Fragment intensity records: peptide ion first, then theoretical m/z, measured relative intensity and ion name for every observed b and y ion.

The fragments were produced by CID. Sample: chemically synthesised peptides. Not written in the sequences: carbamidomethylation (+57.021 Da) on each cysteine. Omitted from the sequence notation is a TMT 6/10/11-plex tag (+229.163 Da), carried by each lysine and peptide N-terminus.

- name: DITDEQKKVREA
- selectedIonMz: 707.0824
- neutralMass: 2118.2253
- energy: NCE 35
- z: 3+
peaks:
723.446:999 (y8++)
674.356:709 (b4+)
888.025:290 (y11++)
658.924:200 (y7++)
345.197:90 (b1+)
803.398:90 (b5+)
831.525:90 (y5+)
644.861:50 (b7++)
873.024:40 (b9++)
458.281:30 (b2+)
559.329:30 (b3+)
594.895:30 (y6++)
780.959:30 (y9++)
823.490:30 (b8++)
1288.715:30 (b7+)
375.199:20 (y3+)
474.267:20 (y4+)
931.457:20 (b6+)

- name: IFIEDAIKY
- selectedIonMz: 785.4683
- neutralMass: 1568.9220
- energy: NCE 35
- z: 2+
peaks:
847.476:999 (b5+)
723.460:939 (y4+)
694.931:739 (b8++)
1227.682:719 (y8+)
967.530:400 (y6+)
490.323:360 (b2+)
539.339:330 (y2+)
1080.614:300 (y7+)
343.254:290 (b1+)
838.487:290 (y5+)
918.513:290 (b6+)
1031.597:280 (b7+)
732.449:260 (b4+)
603.407:240 (b3+)
652.423:130 (y3+)

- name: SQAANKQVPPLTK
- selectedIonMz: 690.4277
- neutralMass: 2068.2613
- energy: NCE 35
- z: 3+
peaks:
643.385:999 (b8++)
784.513:719 (y5+)
593.851:490 (b7++)
392.760:170 (y5++)
1285.763:80 (b8+)
376.276:70 (y1+)
477.323:70 (y2+)
529.822:70 (b6++)
590.407:40 (y3+)
847.504:40 (b12++)
883.581:40 (y6+)
813.011:30 (y11++)
877.040:30 (y12++)
344.234:20 (y4++)
516.298:20 (b3+)
587.335:20 (b4+)
741.974:20 (y9++)
777.493:20 (y10++)
796.980:20 (b11++)
701.378:10 (b5+)
1011.640:10 (y7+)
1186.694:10 (b7+)

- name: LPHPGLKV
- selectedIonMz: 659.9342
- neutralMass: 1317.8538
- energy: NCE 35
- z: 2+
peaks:
742.502:999 (y5+)
976.614:899 (y7+)
343.254:490 (b1+)
577.366:260 (b3+)
601.395:220 (b7++)
488.811:170 (y7++)
371.755:130 (y5++)
475.344:70 (y2+)
645.450:50 (y4+)
879.561:40 (y6+)
440.307:30 (b2+)
588.428:30 (y3+)
844.524:30 (b6+)
731.440:10 (b5+)

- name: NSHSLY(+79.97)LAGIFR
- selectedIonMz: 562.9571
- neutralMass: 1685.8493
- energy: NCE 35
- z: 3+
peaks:
506.229:999 (b6++)
492.293:579 (y4+)
919.444:430 (y7+)
328.172:410 (b4++)
676.414:380 (y6+)
516.768:250 (y8++)
626.800:200 (b9++)
284.656:180 (b3++)
384.714:180 (b5++)
598.289:180 (b8++)
322.187:170 (y2+)
431.245:140 (b2+)
655.336:120 (b4+)
568.304:100 (b3+)
435.271:90 (y3+)
1032.528:80 (y8+)
628.813:70 (y10++)
344.213:60 (b1+)
1119.560:60 (y9+)
175.119:50 (y1+)
683.342:50 (b10++)
756.876:50 (b11++)
672.329:30 (y11++)
768.420:30 (b5+)
563.330:20 (y5+)
460.225:10 (y7++)
1011.450:10 (b6+)

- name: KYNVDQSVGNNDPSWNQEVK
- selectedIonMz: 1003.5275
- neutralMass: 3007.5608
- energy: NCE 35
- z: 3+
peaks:
896.965:999 (b12++)
1216.652:985 (y8+)
539.818:300 (b5++)
846.488:271 (y5+)
1078.630:200 (b5+)
604.387:171 (y3+)
1317.153:157 (b19++)
376.276:114 (y1+)
475.344:114 (y2+)
647.364:114 (b7++)
839.452:114 (b11++)
1032.568:114 (y6+)
1267.619:114 (b18++)
1392.789:114 (b8+)
696.898:100 (b8++)
732.445:100 (y4+)
782.430:100 (b10++)
608.830:86 (y8++)
1073.024:86 (y17++)
1203.098:86 (b17++)
1206.688:86 (b6+)
1331.679:86 (y9+)
1792.923:86 (b12+)
1293.720:71 (b7+)
1616.787:71 (y12+)
603.848:57 (b6++)
725.409:57 (b9++)
963.603:57 (b4+)
1119.600:57 (y7+)
587.428:43 (b1+)
1082.047:43 (b15++)
1139.069:43 (b16++)
1449.810:43 (b9+)
432.771:29 (b3++)
482.305:29 (b4++)
666.343:29 (y9++)
808.897:29 (y12++)
858.431:29 (y13++)
864.534:29 (b3+)
945.492:29 (b13++)
965.976:29 (y15++)
1445.722:29 (y10+)
1563.853:29 (b10+)
1677.896:29 (b11+)
1930.946:29 (y15+)
750.491:14 (b2+)
901.947:14 (y14++)
1559.765:14 (y11+)

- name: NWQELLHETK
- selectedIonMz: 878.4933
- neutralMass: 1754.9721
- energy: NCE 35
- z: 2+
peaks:
743.425:999 (y4+)
856.509:939 (y5+)
1013.562:939 (b6+)
787.394:819 (b4+)
900.478:739 (b5+)
477.323:579 (y2+)
606.366:569 (y3+)
969.593:529 (y6+)
1150.621:450 (b7+)
1279.663:320 (b8+)
658.351:280 (b3+)
376.276:260 (y1+)
1098.636:240 (y7+)
1226.694:210 (y8+)
344.213:200 (b1+)
1380.711:190 (b9+)
530.292:180 (b2+)
1412.774:150 (y9+)
706.890:120 (y9++)
640.335:70 (b8++)
690.859:60 (b9++)
613.851:50 (y8++)
575.814:30 (b7++)
428.758:10 (y5++)
485.300:10 (y6++)
549.821:10 (y7++)

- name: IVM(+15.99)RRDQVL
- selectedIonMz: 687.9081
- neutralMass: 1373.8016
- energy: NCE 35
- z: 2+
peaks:
508.797:999 (b6++)
622.361:460 (b8++)
630.357:310 (y5+)
442.323:280 (b2+)
572.827:210 (b7++)
343.254:150 (b1+)
451.284:140 (b5++)
474.256:80 (y4+)
745.459:80 (b4+)
467.250:50 (y7++)
589.358:50 (b3+)
315.682:40 (y5++)
359.229:40 (y3+)
516.785:40 (y8++)
1016.587:40 (b6+)
786.458:30 (y6+)
231.170:20 (y2+)
373.233:20 (b4++)
901.560:20 (b5+)
393.733:10 (y6++)
933.493:10 (y7+)
1144.646:10 (b7+)

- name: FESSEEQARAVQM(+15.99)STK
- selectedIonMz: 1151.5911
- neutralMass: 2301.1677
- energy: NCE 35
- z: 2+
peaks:
898.954:999 (y14++)
938.430:500 (b6+)
1364.752:500 (y10+)
1463.733:500 (b11+)

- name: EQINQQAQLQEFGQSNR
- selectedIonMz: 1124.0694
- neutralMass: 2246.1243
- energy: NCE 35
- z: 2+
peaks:
970.516:999 (b6+)
708.342:949 (y6+)
1041.553:849 (b7+)
1277.623:839 (y11+)
1169.611:819 (b8+)
837.385:789 (y7+)
965.444:789 (y8+)
487.271:729 (b2+)
1647.783:689 (y14+)
1078.528:669 (y9+)
1539.797:619 (b11+)
1282.695:609 (b9+)
1206.586:599 (y10+)
714.398:539 (b4+)
1405.682:500 (y12+)
1410.754:500 (b10+)
600.355:490 (b3+)
842.457:490 (b5+)
561.274:350 (y5+)
359.213:290 (b1+)
1533.740:280 (y13+)
1760.867:260 (y15+)
1888.926:260 (y16+)
1686.865:250 (b12+)
1871.945:180 (b14+)
376.194:110 (y3+)
1743.886:100 (b13+)
504.252:70 (y4+)
944.967:50 (y16++)
824.395:30 (y14++)
880.937:20 (y15++)
1958.977:20 (b15+)
703.345:10 (y12++)